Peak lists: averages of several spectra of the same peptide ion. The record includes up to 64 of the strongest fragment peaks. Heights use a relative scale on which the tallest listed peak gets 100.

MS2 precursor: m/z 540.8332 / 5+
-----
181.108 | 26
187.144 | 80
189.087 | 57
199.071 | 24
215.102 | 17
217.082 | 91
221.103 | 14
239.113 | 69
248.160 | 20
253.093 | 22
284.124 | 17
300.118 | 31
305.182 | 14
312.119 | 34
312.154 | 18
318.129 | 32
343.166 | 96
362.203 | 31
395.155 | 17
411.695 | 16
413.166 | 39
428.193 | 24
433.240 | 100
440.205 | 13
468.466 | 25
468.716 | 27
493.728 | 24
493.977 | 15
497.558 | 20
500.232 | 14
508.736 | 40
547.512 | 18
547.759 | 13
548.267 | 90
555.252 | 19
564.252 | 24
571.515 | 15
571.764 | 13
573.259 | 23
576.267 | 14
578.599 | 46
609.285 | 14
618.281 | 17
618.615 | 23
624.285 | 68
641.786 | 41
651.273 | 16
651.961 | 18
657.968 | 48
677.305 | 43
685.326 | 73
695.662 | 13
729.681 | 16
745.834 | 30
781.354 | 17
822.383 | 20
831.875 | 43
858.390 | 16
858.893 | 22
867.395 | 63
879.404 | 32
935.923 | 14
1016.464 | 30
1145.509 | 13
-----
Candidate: M[Oxidation]ATDT[Phospho]LTHATAHAHEHGHHDAGGTK - about even, 50%; alternatively M[Oxidation]AT[Phospho]DTLTHATAHAHEHGHHDAGGTK - about even, 40%; alternatively M[Oxidation]ATDTLT[Phospho]HATAHAHEHGHHDAGGTK - less likely, 5%
Ion assignments (top candidate):
189.087: internal TD-CO
199.071: internal TD-H2O
217.082: internal TD
221.103: internal TH-H2O
239.113: internal TH
248.160: y2
253.093: internal HD
305.182: y3
343.166: y7++
362.203: y4
411.695: y8++
428.193: y12+++
433.240: y5
440.205: y9++
497.558: y14+++
508.736: y10++
548.267: y6
564.252: y11-H2O++
573.259: y11++
578.599: y17+++
624.285: y18+++
641.786: y12++
657.968: y19+++
677.305: y13++
685.326: y7
695.662: y20+++
745.834: y14++
781.354: y15++
822.383: y8
831.875: y16++
858.390: y17-H2O++
858.893: y17-H2O++ isotope
867.395: y17++
879.404: y9
935.923: y18++
1016.464: y10
1145.509: y11

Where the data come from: The origin of the sample is Escherichia coli. Note that fragmentation was by HCD.